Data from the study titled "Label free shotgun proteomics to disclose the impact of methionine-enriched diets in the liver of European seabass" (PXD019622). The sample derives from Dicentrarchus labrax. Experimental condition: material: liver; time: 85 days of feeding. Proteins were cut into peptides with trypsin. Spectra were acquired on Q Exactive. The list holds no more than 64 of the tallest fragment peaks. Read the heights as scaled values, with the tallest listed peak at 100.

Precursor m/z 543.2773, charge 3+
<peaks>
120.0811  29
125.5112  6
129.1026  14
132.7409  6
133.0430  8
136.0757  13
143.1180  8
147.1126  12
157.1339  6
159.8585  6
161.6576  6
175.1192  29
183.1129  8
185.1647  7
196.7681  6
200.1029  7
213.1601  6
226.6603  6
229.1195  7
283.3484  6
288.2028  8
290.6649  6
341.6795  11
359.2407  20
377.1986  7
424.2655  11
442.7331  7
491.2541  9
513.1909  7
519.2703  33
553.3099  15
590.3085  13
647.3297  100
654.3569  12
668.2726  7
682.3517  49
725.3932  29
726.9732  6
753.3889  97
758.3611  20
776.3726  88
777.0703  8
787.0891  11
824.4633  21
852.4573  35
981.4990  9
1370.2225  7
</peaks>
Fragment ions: 175.1192 = y1, 288.2028 = y2, 359.2407 = y3, 519.2703 = y4, 590.3085 = y5, 647.3297 = y6, 776.3726 = y7, 424.2655 = b4, 553.3099 = b5, 682.3517 = b6, 341.6795 = b6++, 753.3889 = b7, 377.1986 = b7++, 852.4573 = b8, 981.4990 = b9, 491.2541 = b9++, 758.3611 = y7-H2O, 654.3569 = a6, 725.3932 = a7, 824.4633 = a8, 229.1195 = int. VE, 133.0430 = C(cam) immonium
Ranking:
1. RPGLEEAVEGAC(cam)AIR (almost certain, 99%)
Modified residues: carbamidomethylation on C12; Chemical formula: C67H114N22O23S; Calculated monoisotopic mass: 1626.8148 Da; Mass error: -2.9 ppm; Protein match: Isoleucine--tRNA ligase, mitochondrial (iars2, A0A8C4GS66)